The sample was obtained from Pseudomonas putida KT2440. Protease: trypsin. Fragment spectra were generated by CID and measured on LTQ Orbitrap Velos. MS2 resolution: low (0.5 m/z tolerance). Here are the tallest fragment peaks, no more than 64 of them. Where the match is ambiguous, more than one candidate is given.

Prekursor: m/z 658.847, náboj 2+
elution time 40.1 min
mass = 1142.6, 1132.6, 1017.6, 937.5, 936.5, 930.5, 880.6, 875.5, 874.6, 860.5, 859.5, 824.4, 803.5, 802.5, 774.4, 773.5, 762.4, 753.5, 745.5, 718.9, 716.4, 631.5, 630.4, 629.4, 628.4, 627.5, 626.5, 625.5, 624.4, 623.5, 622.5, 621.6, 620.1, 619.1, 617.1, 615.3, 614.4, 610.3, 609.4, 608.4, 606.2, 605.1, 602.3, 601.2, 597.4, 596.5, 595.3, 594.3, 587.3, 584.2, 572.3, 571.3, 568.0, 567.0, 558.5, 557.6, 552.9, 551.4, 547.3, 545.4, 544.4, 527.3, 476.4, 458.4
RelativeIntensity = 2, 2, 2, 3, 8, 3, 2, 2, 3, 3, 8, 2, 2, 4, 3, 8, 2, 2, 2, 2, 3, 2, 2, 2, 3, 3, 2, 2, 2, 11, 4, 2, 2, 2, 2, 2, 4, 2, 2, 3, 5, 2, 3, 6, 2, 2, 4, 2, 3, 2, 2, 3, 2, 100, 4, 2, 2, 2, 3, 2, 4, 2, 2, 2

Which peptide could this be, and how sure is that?
ALPVYGDGQQIR
Chance of being right: 99%

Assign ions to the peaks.
567.0 is y10 2+; 623.5 is y11 2+; 936.5 is y8; 937.5 is y8 isotope; 1017.6 is y9-H2O

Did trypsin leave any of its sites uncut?
The peptide contains none.

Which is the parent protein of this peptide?
dTDP-glucose 4,6-dehydratase (rffG, Q88LZ1), residues 211 to 222.

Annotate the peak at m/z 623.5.
The m/z 623.5 peak is y11 2+, meaning the last 11 residues (LPVYGDGQQIR), charge 2+.